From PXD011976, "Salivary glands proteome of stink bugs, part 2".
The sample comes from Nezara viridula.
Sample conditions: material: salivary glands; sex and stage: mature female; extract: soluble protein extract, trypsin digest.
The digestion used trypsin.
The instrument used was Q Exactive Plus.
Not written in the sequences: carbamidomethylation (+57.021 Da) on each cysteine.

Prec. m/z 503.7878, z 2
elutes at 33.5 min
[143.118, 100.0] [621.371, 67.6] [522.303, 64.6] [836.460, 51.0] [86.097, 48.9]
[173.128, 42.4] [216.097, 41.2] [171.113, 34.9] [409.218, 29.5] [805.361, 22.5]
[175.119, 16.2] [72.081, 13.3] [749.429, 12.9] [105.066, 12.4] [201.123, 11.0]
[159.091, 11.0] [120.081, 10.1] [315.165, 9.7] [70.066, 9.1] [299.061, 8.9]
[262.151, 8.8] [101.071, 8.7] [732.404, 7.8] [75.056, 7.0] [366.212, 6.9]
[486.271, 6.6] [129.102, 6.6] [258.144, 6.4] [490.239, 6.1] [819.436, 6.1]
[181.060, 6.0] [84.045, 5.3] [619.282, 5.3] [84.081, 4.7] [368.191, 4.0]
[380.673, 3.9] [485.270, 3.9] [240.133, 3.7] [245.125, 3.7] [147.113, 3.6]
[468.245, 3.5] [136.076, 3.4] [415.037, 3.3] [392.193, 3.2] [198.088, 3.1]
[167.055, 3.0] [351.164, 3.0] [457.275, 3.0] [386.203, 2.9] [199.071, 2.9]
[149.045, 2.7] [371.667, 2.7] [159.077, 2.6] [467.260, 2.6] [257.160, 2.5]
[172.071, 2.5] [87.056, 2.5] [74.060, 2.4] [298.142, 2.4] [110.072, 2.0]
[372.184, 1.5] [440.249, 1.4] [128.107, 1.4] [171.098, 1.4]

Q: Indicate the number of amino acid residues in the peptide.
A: Residue count: 9.

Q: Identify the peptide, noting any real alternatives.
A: {"GISQVIFSR": 0.99}

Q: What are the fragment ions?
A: y(1) +R = 175.12; y(2) +S = 262.15; y(3) +F = 409.22; y(4) +I = 522.30; y(5) +V = 621.37; y(6) +Q = 749.43; y(7) +S = 836.46; b(2) +GI = 171.11; b(3) +S = 258.14; b(4) +Q = 386.20; b(5) +V = 485.27; y(2)-NH3 = 245.13; y(3)-NH3 = 392.19; y(6)-NH3 = 732.40; y(6)-H2O++ = 366.21; y(7)-NH3 = 819.44; b(3)-H2O = 240.13; b(4)-H2O = 368.19; b(5)-H2O = 467.26; b(5)-NH3 = 468.25; a(2) = 143.12; a(5) = 457.28; internal IS-CO = 173.13; internal SQ-H2O = 198.09; internal IS = 201.12; internal SQ = 216.10; internal SQV = 315.17; Imm-V = 72.08; Imm-Q-NH3 = 84.05; Imm-L/I = 86.10; Imm-Q = 101.07; Imm-F = 120.08

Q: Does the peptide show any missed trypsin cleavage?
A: Missed cleavages: none.